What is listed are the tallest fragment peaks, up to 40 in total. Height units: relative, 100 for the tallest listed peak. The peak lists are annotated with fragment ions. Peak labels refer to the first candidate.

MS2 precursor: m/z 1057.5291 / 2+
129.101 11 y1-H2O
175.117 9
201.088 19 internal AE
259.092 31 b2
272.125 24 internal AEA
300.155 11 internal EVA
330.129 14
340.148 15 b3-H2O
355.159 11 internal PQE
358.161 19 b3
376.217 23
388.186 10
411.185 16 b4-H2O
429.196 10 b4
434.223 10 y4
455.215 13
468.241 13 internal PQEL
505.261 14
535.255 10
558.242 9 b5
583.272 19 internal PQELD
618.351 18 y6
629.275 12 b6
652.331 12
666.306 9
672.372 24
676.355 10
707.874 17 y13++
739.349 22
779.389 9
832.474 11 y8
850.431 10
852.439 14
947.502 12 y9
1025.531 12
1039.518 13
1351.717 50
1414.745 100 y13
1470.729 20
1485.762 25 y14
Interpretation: EEVAEAAPQELDTIALASEK
Confidence: 98%
Modified residues: none; Error: +0.5 ppm; Intensity explained: 58%; Bond coverage: 10 of 19

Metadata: Recorded for this sample: run type: standard. The method of fragmentation was HCD. Origin: chemical peptide synthesis.